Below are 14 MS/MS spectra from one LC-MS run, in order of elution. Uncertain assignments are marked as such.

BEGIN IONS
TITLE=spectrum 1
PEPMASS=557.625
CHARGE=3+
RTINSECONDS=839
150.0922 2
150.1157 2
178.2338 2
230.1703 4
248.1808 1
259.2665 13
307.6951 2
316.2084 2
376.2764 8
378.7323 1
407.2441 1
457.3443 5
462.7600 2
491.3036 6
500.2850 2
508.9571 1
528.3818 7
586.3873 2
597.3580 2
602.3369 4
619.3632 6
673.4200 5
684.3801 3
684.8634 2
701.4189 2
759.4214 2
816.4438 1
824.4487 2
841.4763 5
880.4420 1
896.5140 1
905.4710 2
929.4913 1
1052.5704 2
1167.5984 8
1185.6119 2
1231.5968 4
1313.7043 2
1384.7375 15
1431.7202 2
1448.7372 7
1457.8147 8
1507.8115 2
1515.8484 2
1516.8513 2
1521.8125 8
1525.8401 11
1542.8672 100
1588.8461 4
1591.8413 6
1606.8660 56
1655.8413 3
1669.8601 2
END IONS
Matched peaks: whole tag at 230.1703, b3++ at 307.6951, y1 at 376.2764, a2 at 457.3443, y2 at 491.3036, a3 at 586.3873, b3-NH3 at 597.3580, y3-NH3 at 602.3369, y3 at 619.3632, a4 at 673.4200, b4 at 701.4189, y5-CH4SO at 759.4214, b6-CH4SO at 841.4763, b6 at 905.4710, b9-CH4SO at 1231.5968
Proposed sequence: (tmt)-RVESM(ox)GM(ox)QDK(tmt)
Match probability: 0.90
Modified residues: a TMT 6/10/11-plex tag on the N-terminus, oxidation on M5, oxidation on M7 and a TMT 6/10/11-plex tag on K10
Explained intensity: 17%
Protein match: Transcription termination/antitermination protein NusG (nusG, Q06795)
Location: 25-34
Organism: Bacillus subtilis

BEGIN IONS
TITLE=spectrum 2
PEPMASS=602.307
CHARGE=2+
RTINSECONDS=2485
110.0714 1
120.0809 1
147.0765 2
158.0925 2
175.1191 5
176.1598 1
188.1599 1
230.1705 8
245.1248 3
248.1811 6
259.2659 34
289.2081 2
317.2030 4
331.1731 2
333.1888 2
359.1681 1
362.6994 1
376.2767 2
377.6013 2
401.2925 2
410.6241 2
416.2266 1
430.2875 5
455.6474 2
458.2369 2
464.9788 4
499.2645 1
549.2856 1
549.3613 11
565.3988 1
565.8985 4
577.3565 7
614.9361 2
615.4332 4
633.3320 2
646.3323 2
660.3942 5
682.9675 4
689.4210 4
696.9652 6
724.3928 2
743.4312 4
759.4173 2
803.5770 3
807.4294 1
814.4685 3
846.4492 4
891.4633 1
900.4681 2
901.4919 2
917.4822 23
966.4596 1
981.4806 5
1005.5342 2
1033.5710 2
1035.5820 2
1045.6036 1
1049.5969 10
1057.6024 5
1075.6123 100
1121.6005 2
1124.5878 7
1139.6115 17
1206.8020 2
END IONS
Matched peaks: immonium F at 120.0809, y1-NH3 at 158.0925, y1 at 175.1191, whole tag at 230.1705, y2-NH3 at 245.1248, a1 at 289.2081, b1 at 317.2030, y3 at 333.1888, y4-CH4SO at 416.2266, b2 at 430.2875, a3 at 549.3613, b3 at 577.3565, b4-CH4SO at 660.3942, b4 at 724.3928, b5-CH4SO at 807.4294
Proposed sequence: (tmt)-SLFM(ox)M(ox)ASR
Match probability: 0.90
Modified residues: a TMT 6/10/11-plex tag on the N-terminus, oxidation on M4 and oxidation on M5
Explained intensity: 17%
Protein match: Teichoic acid poly(glycerol phosphate) polymerase (tagF, P13485)
Location: 369-376
Organism: Bacillus subtilis

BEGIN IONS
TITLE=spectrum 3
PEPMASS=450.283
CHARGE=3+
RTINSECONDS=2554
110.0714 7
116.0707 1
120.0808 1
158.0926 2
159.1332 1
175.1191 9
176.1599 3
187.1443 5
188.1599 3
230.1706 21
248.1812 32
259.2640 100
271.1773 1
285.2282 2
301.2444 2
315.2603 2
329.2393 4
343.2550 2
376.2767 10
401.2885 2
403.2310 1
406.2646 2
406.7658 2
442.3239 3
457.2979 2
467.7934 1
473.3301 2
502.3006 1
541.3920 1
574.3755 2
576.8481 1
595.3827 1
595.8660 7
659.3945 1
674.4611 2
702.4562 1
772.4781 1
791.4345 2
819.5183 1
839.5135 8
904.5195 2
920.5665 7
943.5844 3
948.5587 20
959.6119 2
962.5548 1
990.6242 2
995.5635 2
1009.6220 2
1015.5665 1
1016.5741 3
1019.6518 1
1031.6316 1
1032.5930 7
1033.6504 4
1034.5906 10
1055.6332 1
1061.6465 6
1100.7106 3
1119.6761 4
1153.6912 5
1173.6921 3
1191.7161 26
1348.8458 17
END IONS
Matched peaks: y1-NH3 at 158.0926, y1 at 175.1191, whole tag at 230.1706, y2-NH3 at 271.1773, y3 at 401.2885, b3 at 819.5183, a4 at 920.5665, b4 at 948.5587, a5 at 1033.6504, b5 at 1061.6465, prec at 1348.8458
Proposed sequence: (tmt)-MK(tmt)TELIR
Match probability: 0.90
Modified residues: a TMT 6/10/11-plex tag on the N-terminus and a TMT 6/10/11-plex tag on K2
Explained intensity: 23%
Protein match: Bifunctional oligoribonuclease and PAP phosphatase NrnA (nrnA, O34600)
Location: 1-7
Organism: Bacillus subtilis

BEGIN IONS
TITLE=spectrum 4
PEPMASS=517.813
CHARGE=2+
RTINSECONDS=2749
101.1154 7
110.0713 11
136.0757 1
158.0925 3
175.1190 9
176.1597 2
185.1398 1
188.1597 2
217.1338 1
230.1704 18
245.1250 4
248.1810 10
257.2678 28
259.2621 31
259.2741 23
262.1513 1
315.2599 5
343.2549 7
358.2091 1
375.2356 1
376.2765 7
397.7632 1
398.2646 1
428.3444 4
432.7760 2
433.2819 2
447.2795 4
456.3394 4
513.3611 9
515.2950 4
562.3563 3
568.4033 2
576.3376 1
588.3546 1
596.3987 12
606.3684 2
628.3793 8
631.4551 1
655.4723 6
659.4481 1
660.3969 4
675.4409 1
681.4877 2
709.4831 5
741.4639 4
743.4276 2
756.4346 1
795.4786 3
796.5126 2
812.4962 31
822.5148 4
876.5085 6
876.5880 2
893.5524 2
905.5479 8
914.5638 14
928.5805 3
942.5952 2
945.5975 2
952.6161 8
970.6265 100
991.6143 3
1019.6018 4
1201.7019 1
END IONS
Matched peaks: y1-NH3 at 158.0925, y1 at 175.1190, whole tag at 230.1704, y2-NH3 at 245.1250, y2 at 262.1513, a1 at 315.2599, b1 at 343.2549, y3-NH3 at 358.2091, y3 at 375.2356, a2 at 428.3444, b2 at 456.3394, b3 at 513.3611, y5-CH4SO at 515.2950, b4-CH4SO at 596.3987, y6-CH4SO at 628.3793, b4 at 660.3969, b5-CH4SO at 709.4831, b6-CH4SO at 796.5126
Proposed sequence: (tmt)-LIGM(ox)ISR
Match probability: 0.90
Modified residues: a TMT 6/10/11-plex tag on the N-terminus and oxidation on M4
Explained intensity: 22%
Protein match: Uncharacterized protein YtoI (ytoI, O34921)
Location: 293-299
Organism: Bacillus subtilis

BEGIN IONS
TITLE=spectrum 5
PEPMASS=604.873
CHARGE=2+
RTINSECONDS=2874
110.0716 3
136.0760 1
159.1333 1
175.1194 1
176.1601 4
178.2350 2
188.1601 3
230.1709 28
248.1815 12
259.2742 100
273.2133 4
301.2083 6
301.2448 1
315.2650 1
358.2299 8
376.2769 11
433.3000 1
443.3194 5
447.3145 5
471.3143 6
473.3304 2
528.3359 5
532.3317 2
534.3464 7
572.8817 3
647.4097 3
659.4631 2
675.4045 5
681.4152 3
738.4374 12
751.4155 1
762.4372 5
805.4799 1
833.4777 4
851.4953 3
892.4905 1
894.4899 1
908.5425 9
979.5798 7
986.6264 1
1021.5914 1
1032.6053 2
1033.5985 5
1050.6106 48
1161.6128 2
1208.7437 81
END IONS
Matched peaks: whole tag at 230.1709, a1 at 273.2133, b1 at 301.2083, b2 at 358.2299, y1 at 376.2769, a3 at 443.3194, y2 at 447.3145, b3 at 471.3143, b4 at 528.3359, y3 at 534.3464, a5 at 647.4097, b5 at 675.4045, y4 at 681.4152, y5 at 738.4374, b6 at 762.4372, a7 at 805.4799, b7 at 833.4777, y7 at 908.5425, prec at 1208.7437
Proposed sequence: (tmt)-AGIGFSAK(tmt)
Match probability: 0.99
Modified residues: a TMT 6/10/11-plex tag on the N-terminus and a TMT 6/10/11-plex tag on K8
Explained intensity: 50%
Protein match: Epoxyqueuosine reductase (queG, P97030)
Location: 147-154
Organism: Bacillus subtilis

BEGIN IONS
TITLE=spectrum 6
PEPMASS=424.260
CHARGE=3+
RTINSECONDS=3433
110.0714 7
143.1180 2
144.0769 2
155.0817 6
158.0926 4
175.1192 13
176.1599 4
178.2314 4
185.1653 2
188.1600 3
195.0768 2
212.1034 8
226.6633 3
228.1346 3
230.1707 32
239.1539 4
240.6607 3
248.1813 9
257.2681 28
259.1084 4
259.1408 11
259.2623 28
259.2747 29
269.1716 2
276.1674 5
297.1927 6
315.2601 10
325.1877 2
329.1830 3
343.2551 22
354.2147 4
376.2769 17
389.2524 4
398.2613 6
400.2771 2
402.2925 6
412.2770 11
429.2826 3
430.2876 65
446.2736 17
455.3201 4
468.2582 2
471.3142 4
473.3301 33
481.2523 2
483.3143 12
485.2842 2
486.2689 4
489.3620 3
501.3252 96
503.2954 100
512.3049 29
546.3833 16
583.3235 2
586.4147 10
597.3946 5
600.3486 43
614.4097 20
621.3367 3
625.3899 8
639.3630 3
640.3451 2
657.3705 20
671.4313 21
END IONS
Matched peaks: internal-GP at 155.0817, y1-NH3 at 158.0926, y1 at 175.1192, internal-GPG at 212.1034, internal-GGL at 228.1346, whole tag at 230.1707, y2-NH3 at 259.1408, y2 at 276.1674, a1 at 315.2601, internal-LGPG at 325.1877, internal-SALG at 329.1830, b1 at 343.2551, y3 at 389.2524, a2 at 402.2925, b2-H2O at 412.2770, b2 at 430.2876, y4 at 446.2736, a3 at 473.3301, b3-H2O at 483.3143, y5-H2O at 485.2842, y5-NH3 at 486.2689, b3 at 501.3252, y5 at 503.2954, y6-NH3 at 583.3235, a4 at 586.4147, y6 at 600.3486, b4 at 614.4097, y7-H2O at 639.3630, y7-NH3 at 640.3451, y7 at 657.3705, b5 at 671.4313
Proposed sequence: (tmt)-LSALGPGGLTR
Match probability: 0.99
Modified residues: a TMT 6/10/11-plex tag on the N-terminus
Explained intensity: 71%
Protein match: DNA-directed RNA polymerase subunit beta (rpoB, P37870)
Location: 486-496
Organism: Bacillus subtilis

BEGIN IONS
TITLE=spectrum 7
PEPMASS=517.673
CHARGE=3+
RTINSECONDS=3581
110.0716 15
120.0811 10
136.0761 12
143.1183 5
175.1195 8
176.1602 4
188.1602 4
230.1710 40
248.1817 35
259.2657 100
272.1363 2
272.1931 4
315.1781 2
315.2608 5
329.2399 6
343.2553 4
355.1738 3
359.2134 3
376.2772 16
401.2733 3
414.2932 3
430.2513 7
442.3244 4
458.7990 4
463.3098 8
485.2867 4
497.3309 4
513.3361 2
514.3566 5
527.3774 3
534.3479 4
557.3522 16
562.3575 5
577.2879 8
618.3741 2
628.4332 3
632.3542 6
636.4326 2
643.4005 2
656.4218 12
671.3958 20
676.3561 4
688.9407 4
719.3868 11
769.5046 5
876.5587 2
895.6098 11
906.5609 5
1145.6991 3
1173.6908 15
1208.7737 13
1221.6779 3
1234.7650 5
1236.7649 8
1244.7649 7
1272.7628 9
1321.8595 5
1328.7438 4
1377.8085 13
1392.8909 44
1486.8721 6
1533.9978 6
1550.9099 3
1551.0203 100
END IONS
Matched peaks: immonium H at 110.0716, y1 at 175.1195, whole tag at 230.1710, a1 at 315.2608, b1 at 343.2553, b2 at 414.2932, b3 at 527.3774, y3-NH3 at 628.4332, b4 at 656.4218, b5 at 769.5046, y5 at 895.6098, b6 at 906.5609, y8 at 1208.7737, prec at 1551.0203
Proposed sequence: (tmt)-IAIELHLK(tmt)R
Match probability: 0.90
Modified residues: a TMT 6/10/11-plex tag on the N-terminus and a TMT 6/10/11-plex tag on K8
Explained intensity: 33%
Protein match: Lysine--tRNA ligase (lysS, P37477)
Location: 234-242
Organism: Bacillus subtilis

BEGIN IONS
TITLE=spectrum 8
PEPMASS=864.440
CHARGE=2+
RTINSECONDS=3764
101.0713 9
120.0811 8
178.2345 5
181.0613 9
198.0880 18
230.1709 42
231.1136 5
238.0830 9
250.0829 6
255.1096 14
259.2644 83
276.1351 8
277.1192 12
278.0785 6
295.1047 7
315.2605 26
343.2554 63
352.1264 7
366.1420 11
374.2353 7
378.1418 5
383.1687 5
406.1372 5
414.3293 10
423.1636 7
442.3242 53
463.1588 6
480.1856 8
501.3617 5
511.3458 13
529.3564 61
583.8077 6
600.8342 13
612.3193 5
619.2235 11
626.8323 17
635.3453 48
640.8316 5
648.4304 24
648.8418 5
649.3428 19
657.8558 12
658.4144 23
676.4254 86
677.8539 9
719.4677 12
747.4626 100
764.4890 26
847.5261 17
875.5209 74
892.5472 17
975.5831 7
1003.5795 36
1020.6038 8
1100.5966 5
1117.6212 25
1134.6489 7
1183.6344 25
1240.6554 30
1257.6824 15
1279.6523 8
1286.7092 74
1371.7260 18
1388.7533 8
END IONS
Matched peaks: immonium Q at 101.0713, immonium F at 120.0811, whole tag at 230.1709, y2-H2O at 276.1351, y2-NH3 at 277.1192, a1 at 315.2605, b1 at 343.2554, a2 at 414.3293, b2 at 442.3242, a3 at 501.3617, b3-H2O at 511.3458, b3 at 529.3564, a4 at 648.4304, b4-H2O at 658.4144, b4 at 676.4254, a5 at 719.4677, b5 at 747.4626, a6 at 847.5261, b6 at 875.5209, a7 at 975.5831, b7 at 1003.5795
Proposed sequence: (tmt)-LVSFAQQQMGGGQF with an M+1 precursor
Match probability: 0.70

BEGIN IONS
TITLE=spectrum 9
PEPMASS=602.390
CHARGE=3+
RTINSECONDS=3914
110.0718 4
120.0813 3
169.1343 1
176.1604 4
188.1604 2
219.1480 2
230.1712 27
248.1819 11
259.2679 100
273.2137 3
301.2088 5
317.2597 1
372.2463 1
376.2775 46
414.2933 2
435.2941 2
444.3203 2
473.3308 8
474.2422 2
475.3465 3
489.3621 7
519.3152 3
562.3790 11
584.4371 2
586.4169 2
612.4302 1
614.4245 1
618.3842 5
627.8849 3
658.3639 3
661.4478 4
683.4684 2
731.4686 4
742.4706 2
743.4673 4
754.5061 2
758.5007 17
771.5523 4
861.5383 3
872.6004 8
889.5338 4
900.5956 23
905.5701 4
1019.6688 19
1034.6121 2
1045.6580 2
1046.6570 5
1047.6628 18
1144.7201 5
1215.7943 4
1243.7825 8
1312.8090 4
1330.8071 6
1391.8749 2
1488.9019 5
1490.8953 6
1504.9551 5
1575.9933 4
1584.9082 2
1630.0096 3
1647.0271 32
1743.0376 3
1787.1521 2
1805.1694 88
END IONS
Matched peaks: immonium F at 120.0813, whole tag at 230.1712, a1 at 273.2137, b1 at 301.2088, y1 at 376.2775, b2 at 414.2933, y2 at 475.3465, y3 at 562.3790, y4 at 661.4478, y5 at 758.5007, b3 at 771.5523, a4 at 872.6004, b4 at 900.5956, y6 at 905.5701, a5 at 1019.6688, y7 at 1034.6121, b5 at 1047.6628, b6 at 1144.7201, a7 at 1215.7943, b7 at 1243.7825, b8-H2O at 1312.8090, y8 at 1391.8749, y9 at 1504.9551, prec at 1805.1694
Proposed sequence: (tmt)-ALK(tmt)EFPVSVK(tmt)
Match probability: 0.99
Modified residues: a TMT 6/10/11-plex tag on the N-terminus, a TMT 6/10/11-plex tag on K3 and a TMT 6/10/11-plex tag on K10
Explained intensity: 55%
Protein match: Putative rRNA methyltransferase YqxC (yqxC, P19672)
Location: 73-82
Organism: Bacillus subtilis

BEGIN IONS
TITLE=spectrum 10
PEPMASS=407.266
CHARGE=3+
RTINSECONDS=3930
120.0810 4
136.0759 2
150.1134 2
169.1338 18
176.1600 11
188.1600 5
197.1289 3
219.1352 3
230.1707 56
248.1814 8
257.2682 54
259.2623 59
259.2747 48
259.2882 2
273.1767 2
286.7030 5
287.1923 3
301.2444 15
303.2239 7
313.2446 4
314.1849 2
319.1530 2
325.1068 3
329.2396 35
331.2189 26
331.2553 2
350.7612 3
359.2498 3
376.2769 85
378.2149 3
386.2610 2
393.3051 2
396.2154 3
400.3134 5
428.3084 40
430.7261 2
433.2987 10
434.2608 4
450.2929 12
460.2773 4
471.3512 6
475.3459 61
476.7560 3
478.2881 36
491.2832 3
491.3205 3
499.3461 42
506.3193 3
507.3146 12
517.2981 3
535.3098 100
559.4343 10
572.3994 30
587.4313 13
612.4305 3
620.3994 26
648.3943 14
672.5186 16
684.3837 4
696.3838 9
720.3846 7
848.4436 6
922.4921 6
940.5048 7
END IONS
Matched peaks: immonium F at 120.0810, internal-PV-CO at 169.1338, internal-PV at 197.1289, whole tag at 230.1707, y3++ at 286.7030, a1 at 303.2239, b1 at 331.2189, y1-NH3 at 359.2498, y1 at 376.2769, a2 at 450.2929, b2-H2O at 460.2773, y2 at 475.3459, b2 at 478.2881, a3 at 507.3146, b3-H2O at 517.2981, b3 at 535.3098, y3 at 572.3994, a4 at 620.3994, b4 at 648.3943
Proposed sequence: (tmt)-TFGLPVK(tmt)
Match probability: 0.98
Modified residues: a TMT 6/10/11-plex tag on the N-terminus and a TMT 6/10/11-plex tag on K7
Explained intensity: 51%
Protein match: Leucine--tRNA ligase (leuS, P36430)
Location: 351-357
Organism: Bacillus subtilis

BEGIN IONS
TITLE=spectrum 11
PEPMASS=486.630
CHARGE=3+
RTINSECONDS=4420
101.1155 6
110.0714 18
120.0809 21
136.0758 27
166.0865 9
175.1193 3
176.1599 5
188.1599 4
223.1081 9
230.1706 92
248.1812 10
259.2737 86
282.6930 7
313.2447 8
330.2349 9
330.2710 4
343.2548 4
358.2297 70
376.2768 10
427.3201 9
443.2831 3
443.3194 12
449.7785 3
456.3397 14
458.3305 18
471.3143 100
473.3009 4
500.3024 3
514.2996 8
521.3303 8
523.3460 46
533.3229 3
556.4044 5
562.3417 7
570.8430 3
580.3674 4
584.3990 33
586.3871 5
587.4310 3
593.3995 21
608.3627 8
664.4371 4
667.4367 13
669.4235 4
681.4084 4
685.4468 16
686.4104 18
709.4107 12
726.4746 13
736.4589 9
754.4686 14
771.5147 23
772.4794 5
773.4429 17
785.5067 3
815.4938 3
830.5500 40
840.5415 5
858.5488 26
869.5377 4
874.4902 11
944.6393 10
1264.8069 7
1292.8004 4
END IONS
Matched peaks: immonium F at 120.0809, immonium Y at 136.0758, y1 at 166.0865, whole tag at 230.1706, a1 at 330.2349, b1 at 358.2297, a2 at 443.3194, b2 at 471.3143, internal-YK(tmt) at 521.3303, y2 at 523.3460, a3 at 556.4044, b3 at 584.3990, internal-SYK(tmt) at 608.3627, b4-H2O at 667.4367, b4 at 685.4468, y3 at 686.4104, internal-TSYK(tmt) at 709.4107, b5-H2O at 754.4686, b5 at 772.4794, y4 at 773.4429, y5 at 874.4902, a7 at 1264.8069, b7 at 1292.8004
Proposed sequence: (tmt)-QLLTSYK(tmt)F
Match probability: 0.99
Modified residues: a TMT 6/10/11-plex tag on the N-terminus and a TMT 6/10/11-plex tag on K7
Explained intensity: 56%
Protein match: Uncharacterized protein YxbC (yxbC, P46327)
Location: 323-330
Organism: Bacillus subtilis

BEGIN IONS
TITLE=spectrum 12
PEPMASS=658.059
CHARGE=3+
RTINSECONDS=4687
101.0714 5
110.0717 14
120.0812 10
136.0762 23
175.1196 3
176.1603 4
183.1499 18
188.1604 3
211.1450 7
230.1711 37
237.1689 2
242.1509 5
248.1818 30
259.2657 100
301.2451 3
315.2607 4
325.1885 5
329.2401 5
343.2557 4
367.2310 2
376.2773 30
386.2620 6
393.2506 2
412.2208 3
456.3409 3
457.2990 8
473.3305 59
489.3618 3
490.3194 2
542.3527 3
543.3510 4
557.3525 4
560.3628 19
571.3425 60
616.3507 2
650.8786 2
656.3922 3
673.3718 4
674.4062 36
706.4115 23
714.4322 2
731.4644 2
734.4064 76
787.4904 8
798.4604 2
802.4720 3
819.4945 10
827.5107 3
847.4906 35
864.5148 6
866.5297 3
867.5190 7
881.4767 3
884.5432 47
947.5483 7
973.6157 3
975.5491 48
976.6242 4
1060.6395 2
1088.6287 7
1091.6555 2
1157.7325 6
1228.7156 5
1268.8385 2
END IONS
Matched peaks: immonium Q at 101.0714, immonium Y at 136.0762, internal-LP-CO at 183.1499, internal-LP at 211.1450, whole tag at 230.1711, y2++ at 237.1689, internal-LQ at 242.1509, a1 at 301.2451, internal-PIN at 325.1885, b1 at 329.2401, y1 at 376.2773, b2 at 386.2620, internal-PINS at 412.2208, b3 at 457.2990, y2 at 473.3305, y3-H2O at 542.3527, a4 at 543.3510, y3 at 560.3628, b4 at 571.3425, y4-H2O at 656.3922, y4 at 674.4062, a5 at 706.4115, b5 at 734.4064, y5 at 787.4904, a6 at 819.4945, b6 at 847.4906, y6-H2O at 866.5297, y6-NH3 at 867.5190, y6 at 884.5432, a7 at 947.5483, b7 at 975.5491, a8 at 1060.6395, b8 at 1088.6287
Proposed sequence: (tmt)-VGANYLQLPINSPK(tmt)
Match probability: 0.99
Modified residues: a TMT 6/10/11-plex tag on the N-terminus and a TMT 6/10/11-plex tag on K14
Explained intensity: 72%
Protein match: Catalase X (katX, P94377)
Location: 379-392
Organism: Bacillus subtilis

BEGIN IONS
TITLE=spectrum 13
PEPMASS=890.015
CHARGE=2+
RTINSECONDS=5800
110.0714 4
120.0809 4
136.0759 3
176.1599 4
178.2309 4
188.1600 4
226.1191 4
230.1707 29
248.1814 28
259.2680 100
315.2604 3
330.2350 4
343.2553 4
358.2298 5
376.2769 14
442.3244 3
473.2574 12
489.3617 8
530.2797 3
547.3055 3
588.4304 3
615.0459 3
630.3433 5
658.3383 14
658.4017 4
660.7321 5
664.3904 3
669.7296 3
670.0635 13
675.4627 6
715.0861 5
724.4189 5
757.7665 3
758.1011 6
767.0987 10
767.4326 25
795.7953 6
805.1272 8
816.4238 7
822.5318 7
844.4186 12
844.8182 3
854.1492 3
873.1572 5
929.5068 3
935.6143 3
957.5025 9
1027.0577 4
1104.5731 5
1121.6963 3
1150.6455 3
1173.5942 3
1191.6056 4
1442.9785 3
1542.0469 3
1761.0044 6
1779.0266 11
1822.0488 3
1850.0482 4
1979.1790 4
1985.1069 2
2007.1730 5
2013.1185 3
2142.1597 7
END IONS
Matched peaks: immonium F at 120.0809, whole tag at 230.1707, a1 at 330.2350, b1 at 358.2298, y1 at 376.2769, b2 at 473.2574, y2 at 489.3617, b3 at 530.2797, y3 at 588.4304, a4 at 630.3433, b4 at 658.3383, y4 at 675.4627, a5 at 816.4238, y5 at 822.5318, b5 at 844.4186, a6 at 929.5068, y6 at 935.6143, b6 at 957.5025, b7 at 1104.5731, y7 at 1121.6963, b8-H2O at 1173.5942, b8 at 1191.6056, prec at 1779.0266
Proposed sequence: (tmt)-QDGQWLFSVLK(tmt)
Match probability: 0.99
Modified residues: a TMT 6/10/11-plex tag on the N-terminus and a TMT 6/10/11-plex tag on K11
Explained intensity: 35%
Protein match: Uncharacterized RNA pseudouridine synthase YhcT (yhcT, P54604)
Location: 16-26
Organism: Bacillus subtilis

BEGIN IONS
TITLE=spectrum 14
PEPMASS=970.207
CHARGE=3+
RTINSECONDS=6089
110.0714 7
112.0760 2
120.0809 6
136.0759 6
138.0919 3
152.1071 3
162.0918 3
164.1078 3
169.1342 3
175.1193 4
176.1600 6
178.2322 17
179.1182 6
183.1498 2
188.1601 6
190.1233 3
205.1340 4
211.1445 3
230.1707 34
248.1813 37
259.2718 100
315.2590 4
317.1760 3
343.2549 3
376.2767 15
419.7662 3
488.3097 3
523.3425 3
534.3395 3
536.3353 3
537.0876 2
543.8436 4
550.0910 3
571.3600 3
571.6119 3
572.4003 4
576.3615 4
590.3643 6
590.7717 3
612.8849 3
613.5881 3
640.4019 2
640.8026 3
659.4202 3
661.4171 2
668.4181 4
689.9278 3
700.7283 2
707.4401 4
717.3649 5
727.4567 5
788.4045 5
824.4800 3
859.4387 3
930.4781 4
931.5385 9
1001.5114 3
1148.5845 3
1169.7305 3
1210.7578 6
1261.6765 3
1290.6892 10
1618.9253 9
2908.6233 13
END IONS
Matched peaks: immonium F at 120.0809, y1 at 175.1193, whole tag at 230.1707, b4 at 717.3649, b5 at 788.4045, y12++ at 824.4800, b6 at 859.4387, b7 at 930.4781, y8 at 931.5385, b8 at 1001.5114, b9 at 1148.5845, b10 at 1261.6765, y11 at 1290.6892, b11 at 1618.9253, prec at 2908.6233
Proposed sequence: (tmt)-TEQEAAAAFIK(tmt)PFDLSQAPLFR
Match probability: 0.90
Modified residues: a TMT 6/10/11-plex tag on the N-terminus and a TMT 6/10/11-plex tag on K11
Explained intensity: 26%

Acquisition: Species sampled: Bacillus subtilis PY79. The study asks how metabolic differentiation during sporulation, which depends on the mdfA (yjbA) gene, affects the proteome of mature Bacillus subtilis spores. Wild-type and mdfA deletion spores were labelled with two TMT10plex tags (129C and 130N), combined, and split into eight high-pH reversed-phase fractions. Recorded for this sample: strain: PY79; material: mature spores; extract: high pH reversed-phase peptide fraction; fraction: 7. Proteins were digested with trypsin. Acquisition was done on Orbitrap Fusion.